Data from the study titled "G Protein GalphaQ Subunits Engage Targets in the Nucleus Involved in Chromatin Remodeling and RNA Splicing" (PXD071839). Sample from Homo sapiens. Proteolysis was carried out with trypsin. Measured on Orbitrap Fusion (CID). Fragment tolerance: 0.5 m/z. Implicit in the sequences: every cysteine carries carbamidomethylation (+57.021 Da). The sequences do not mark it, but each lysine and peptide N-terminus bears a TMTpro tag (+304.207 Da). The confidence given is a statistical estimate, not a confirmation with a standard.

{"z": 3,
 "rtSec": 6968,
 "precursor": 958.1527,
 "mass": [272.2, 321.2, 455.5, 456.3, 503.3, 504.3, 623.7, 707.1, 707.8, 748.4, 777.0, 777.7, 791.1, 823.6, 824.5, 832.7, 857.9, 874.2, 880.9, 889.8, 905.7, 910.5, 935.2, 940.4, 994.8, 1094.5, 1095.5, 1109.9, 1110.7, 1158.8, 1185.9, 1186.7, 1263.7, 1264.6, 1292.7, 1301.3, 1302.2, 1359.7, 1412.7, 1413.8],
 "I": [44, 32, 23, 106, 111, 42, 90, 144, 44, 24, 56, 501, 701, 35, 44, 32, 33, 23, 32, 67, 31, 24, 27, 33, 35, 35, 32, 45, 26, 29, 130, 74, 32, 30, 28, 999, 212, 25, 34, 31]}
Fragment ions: 272.2 (y2 +PR), 1094.5 (y10), 748.4 (b4), 1263.7 (b8), 824.5 (b12(2+)), 889.8 (b13(2+) +M), 1158.8 (b18(2+)), 1301.3 (b21(2+) +LGD), 1264.6 (b8 iso1)
Candidate sequences:
* AEQDREVMPAQ[Deamidated]SMPLPTELGDPR, probability 0.20
* AEQDR[Deamidated]EVMPAQSMPLPTELGDPR, probability 0.10
* AEQ[Deamidated]DREVMPAQSMPLPTELGDPR, probability 0.05
* anything else, probability 0.65
The doubt is over which residue is modified.